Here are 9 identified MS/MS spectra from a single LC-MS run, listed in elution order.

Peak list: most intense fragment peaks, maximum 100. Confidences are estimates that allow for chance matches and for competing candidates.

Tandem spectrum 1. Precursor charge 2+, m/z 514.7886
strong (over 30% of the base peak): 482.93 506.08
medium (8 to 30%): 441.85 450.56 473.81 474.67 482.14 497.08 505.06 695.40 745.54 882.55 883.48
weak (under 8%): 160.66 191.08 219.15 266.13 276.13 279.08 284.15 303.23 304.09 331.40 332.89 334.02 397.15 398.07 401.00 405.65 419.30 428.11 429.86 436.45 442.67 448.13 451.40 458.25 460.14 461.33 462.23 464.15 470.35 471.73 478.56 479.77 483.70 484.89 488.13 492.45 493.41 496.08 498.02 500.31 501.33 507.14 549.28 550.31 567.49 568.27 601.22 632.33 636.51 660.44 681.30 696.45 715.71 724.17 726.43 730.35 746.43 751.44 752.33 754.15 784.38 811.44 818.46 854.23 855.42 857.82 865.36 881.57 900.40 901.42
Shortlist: {"M[Oxidation]ADKGIIHK": "confident, 99%"}
PTMs: oxidation on M1
Error: +13.8 ppm
Observed mass: 1027.563 Da
Peaks accounted for: y5 = 567.49, y6 = 695.40, b2 = 219.15, b7 = 745.54, b8 = 882.55, y4-H2O = 492.45, precursor-H2O^2 = 506.08, y6 M+1 = 696.45

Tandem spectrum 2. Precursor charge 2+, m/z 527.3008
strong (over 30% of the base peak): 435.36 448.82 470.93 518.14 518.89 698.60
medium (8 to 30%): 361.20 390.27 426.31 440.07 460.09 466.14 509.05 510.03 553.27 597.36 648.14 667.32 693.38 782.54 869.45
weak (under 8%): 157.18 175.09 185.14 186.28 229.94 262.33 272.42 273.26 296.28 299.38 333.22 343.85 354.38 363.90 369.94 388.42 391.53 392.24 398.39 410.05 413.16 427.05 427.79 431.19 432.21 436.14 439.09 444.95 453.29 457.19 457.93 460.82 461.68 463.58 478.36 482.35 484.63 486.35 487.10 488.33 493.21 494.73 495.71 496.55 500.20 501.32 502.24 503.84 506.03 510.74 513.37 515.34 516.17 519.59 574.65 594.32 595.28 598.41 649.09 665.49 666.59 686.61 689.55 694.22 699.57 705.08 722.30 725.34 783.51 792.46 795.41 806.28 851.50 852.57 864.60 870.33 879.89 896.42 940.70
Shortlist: {"IASGQHVVSR": "confident, 99%"}
PTMs: none
Error: +13.6 ppm
Observed mass: 1052.587 Da
Peaks accounted for: y1 = 175.09, y3 = 361.20, y4 = 460.09, y5 = 597.36, y6 = 725.34, y7 = 782.54, y8 = 869.45, y8^2 = 435.36, y9^2 = 470.93, b2 = 185.14, b5 = 457.19, b6 = 594.32, b7 = 693.38, b8 = 792.46, y8-H2O^2 = 426.31, precursor-H2O^2 = 518.14, b6 M+1 = 595.28, y5 M+1 = 598.41, b7 M+1 = 694.22, y7 M+1 = 783.51, y8 M+1 = 870.33

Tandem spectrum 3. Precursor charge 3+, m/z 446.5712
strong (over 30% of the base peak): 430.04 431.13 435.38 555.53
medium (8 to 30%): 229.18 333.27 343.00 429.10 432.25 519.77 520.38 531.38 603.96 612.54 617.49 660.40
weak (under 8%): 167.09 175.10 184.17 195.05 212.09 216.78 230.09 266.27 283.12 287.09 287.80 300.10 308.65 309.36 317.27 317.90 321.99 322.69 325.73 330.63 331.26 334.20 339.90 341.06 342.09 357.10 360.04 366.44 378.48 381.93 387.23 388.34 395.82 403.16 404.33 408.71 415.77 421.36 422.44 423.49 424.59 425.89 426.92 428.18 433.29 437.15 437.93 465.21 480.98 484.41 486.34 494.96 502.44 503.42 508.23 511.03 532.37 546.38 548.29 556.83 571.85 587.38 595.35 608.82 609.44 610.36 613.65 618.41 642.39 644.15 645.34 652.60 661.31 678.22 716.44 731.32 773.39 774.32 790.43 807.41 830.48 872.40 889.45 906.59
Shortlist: {"NNAAHGIEVVGEK": "confident, 99%"}
PTMs: none
Error: +13.6 ppm
Observed mass: 1336.692 Da
Peaks accounted for: y3 = 333.27, y4 = 432.25, y5 = 531.38, y6 = 660.40, y7 = 773.39, y7^2 = 387.23, y8 = 830.48, y8^2 = 415.77, y9^2 = 484.41, y10^2 = 519.77, y11^2 = 555.53, y12^2 = 612.54, b2 = 229.18, b3 = 300.10, b8^2 = 404.33, b2-NH3 = 212.09, y4 M+1 = 433.29, y5 M+1 = 532.37, y7 M+1 = 774.32

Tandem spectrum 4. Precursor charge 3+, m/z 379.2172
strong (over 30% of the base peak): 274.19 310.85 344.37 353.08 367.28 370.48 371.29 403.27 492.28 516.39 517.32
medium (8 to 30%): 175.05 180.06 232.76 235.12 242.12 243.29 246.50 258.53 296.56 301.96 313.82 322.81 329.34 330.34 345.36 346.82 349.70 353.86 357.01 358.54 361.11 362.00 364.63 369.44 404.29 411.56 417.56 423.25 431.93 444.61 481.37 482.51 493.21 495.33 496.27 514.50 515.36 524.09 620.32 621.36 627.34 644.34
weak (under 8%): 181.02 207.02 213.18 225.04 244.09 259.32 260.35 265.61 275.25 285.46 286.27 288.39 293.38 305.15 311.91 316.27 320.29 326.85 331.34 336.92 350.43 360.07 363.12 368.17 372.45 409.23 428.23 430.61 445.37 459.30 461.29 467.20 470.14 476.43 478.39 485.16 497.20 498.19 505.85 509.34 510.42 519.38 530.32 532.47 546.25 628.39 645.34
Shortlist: {"YRTAQLEVR": "confident, 99%"}
PTMs: none
Error: +13.4 ppm
Observed mass: 1134.630 Da
Peaks accounted for: y1 = 175.05, y2 = 274.19, y3 = 403.27, y4 = 516.39, y5 = 644.34, y5^2 = 322.81, b2 = 320.29, b4 = 492.28, b5 = 620.32, b5^2 = 310.85, b6^2 = 367.28, b7^2 = 431.93, b8^2 = 481.37, y3 M+1 = 404.29, b4 M+1 = 493.21, y4 M+1 = 517.32, b5 M+1 = 621.36

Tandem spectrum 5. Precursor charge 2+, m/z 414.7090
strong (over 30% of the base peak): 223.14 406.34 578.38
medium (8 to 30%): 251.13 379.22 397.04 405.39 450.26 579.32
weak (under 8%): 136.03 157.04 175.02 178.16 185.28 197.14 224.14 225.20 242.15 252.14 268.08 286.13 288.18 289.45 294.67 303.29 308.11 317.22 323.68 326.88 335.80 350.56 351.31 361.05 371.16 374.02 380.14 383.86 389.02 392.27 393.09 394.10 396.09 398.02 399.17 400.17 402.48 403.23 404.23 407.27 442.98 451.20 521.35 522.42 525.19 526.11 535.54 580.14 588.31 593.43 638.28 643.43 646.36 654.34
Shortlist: {"SYGAFQR": "confident, 99%"}
PTMs: none
Error: +13.1 ppm
Observed mass: 827.403 Da
Peaks accounted for: y1 = 175.02, y3 = 450.26, y4 = 521.35, y5 = 578.38, y6^2 = 371.16, b2 = 251.13, b3 = 308.11, b4 = 379.22, b5 = 526.11, a2 = 223.14, precursor-H2O^2 = 405.39, Y immonium = 136.03, b4 M+1 = 380.14, y3 M+1 = 451.20, y4 M+1 = 522.42, y5 M+1 = 579.32

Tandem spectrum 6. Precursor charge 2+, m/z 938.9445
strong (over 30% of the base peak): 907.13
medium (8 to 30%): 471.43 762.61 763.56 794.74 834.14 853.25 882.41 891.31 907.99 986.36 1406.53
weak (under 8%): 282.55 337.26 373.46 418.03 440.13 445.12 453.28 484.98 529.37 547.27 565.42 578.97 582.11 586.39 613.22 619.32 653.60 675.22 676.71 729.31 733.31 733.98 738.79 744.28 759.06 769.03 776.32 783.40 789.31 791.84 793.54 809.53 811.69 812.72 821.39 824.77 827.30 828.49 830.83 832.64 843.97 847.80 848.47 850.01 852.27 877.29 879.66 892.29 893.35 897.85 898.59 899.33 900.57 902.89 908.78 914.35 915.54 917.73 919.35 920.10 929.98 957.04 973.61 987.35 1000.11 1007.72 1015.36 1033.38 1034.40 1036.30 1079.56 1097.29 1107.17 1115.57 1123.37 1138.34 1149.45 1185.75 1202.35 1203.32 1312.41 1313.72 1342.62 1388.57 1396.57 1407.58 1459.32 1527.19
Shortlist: {"SSDKM[Oxidation]YYSHSGFPGGIK": "confident, 99%"}
PTMs: oxidation on M5
Error: +15.1 ppm
Observed mass: 1875.874 Da
Peaks accounted for: y5 = 471.43, y7 = 675.22, y8 = 762.61, y10 = 986.36, y11 = 1149.45, y14^2 = 794.74, b7 = 891.31, b9 = 1115.57, b10 = 1202.35, b12 = 1406.53, y5-H2O = 453.28, y8-H2O = 744.28, y9-NH3 = 882.41, b5-H2O = 547.27, b12-H2O = 1388.57, y8 M+1 = 763.56, b7 M+1 = 892.29, y10 M+1 = 987.35, b12 M+1 = 1407.58

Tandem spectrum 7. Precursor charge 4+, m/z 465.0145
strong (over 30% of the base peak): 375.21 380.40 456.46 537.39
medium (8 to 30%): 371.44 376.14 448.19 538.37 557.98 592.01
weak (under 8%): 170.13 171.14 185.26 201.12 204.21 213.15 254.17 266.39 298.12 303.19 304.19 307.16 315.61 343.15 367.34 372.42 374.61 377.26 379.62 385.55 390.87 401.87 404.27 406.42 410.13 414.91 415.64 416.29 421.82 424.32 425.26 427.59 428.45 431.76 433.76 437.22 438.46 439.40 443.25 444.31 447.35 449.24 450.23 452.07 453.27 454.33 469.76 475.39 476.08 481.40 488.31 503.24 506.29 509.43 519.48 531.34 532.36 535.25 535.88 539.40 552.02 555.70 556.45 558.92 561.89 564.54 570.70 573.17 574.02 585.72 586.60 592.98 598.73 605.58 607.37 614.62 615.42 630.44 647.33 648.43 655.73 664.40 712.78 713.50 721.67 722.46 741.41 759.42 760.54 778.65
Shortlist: {"WKEGEGTLKPSLDLVGK": "fairly confident, 90%"}
PTMs: none
Error: +13.2 ppm
Observed mass: 1856.029 Da
Peaks accounted for: y3 = 303.19, y5 = 531.34, y8^2 = 414.91, y12^2 = 614.62, y16^3 = 557.98, b11^2 = 607.37, b2-NH3 = 298.12, y5 M+1 = 532.36

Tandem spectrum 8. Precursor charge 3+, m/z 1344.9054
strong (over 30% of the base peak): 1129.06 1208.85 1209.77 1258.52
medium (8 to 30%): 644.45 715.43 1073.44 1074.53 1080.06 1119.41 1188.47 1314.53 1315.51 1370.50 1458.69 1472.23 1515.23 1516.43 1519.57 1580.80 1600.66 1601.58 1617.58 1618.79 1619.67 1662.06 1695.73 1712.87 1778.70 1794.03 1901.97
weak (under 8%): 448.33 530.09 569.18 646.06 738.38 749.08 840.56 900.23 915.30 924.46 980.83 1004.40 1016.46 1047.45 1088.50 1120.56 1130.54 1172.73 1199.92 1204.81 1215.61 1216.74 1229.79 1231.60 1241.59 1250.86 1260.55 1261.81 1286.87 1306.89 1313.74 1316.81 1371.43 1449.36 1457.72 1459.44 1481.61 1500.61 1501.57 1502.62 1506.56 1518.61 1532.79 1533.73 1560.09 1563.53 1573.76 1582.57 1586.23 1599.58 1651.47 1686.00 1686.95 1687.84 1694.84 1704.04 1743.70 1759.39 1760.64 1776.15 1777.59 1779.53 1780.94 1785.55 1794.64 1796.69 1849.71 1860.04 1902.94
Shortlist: {"C[Carbamidomethyl]ASEYTYEDGTQLVC[Carbamidomethyl]PEC[Carbamidomethyl]AHEWSADGTAEAPVEGDK": "confident, 99%"}
PTMs: carbamidomethylation on C1, carbamidomethylation on C15 and carbamidomethylation on C18
Error: +13.3 ppm
Observed mass: 4031.694 Da
Peaks accounted for: y6 = 644.45, y7 = 715.43, y10 = 1016.46, y11 = 1073.44, y12 = 1188.47, y15 = 1532.79, y16 = 1662.06, y20^2 = 1080.06, y22^2 = 1208.85, y23^2 = 1258.52, y24^2 = 1314.53, y27^2 = 1457.72, y28^2 = 1515.23, b8 = 1004.40, b9 = 1119.41, b13 = 1518.61, b14 = 1617.58, b15 = 1777.59, b31^2 = 1743.70, y13-H2O = 1241.59, b14-NH3 = 1600.66, y11 M+1 = 1074.53, b9 M+1 = 1120.56, y15 M+1 = 1533.73, b14-NH3 M+1 = 1601.58

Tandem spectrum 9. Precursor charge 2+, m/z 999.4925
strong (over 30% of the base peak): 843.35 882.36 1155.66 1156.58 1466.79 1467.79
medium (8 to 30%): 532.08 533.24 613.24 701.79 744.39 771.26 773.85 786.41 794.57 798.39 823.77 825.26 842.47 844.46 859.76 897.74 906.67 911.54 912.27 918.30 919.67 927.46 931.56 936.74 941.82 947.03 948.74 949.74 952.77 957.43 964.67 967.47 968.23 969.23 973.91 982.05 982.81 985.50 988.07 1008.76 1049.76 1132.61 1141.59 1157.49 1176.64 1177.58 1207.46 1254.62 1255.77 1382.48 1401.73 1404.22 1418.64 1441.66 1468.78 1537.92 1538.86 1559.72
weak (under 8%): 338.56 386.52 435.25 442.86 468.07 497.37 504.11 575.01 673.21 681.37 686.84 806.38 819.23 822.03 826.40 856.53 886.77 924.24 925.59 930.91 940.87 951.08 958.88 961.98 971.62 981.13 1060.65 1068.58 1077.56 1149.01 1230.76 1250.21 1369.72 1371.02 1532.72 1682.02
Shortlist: {"SPEM[Oxidation]APDVPTYIELTYR": "confident, 98%"}
PTMs: oxidation on M4
Error: +12.6 ppm
Observed mass: 1996.970 Da
Peaks accounted for: y5 = 681.37, y6 = 794.57, y7 = 957.43, y9 = 1155.66, y10 = 1254.62, y11 = 1369.72, y12 = 1466.79, y13 = 1537.92, b5 = 532.08, b7 = 744.39, b8 = 843.35, b14 = 1559.72, b8-H2O = 825.26, a5 = 504.11, b8-H2O M+1 = 826.40, b8 M+1 = 844.46, y10 M+1 = 1255.77, y13 M+1 = 1538.86

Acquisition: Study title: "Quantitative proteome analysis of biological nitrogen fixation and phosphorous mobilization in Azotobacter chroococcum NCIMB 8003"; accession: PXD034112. Cells washed in phosphate buffer, sonicated, proteins precipitated with 2D Clean-Up kit, resuspended in urea buffer; label-free LC-MS/MS on Orbitrap Fusion. Digestion enzyme: trypsin. Mass spectrometer: Orbitrap Fusion. Fragmentation method: CID. Expect fragment mass errors of up to 0.5 m/z.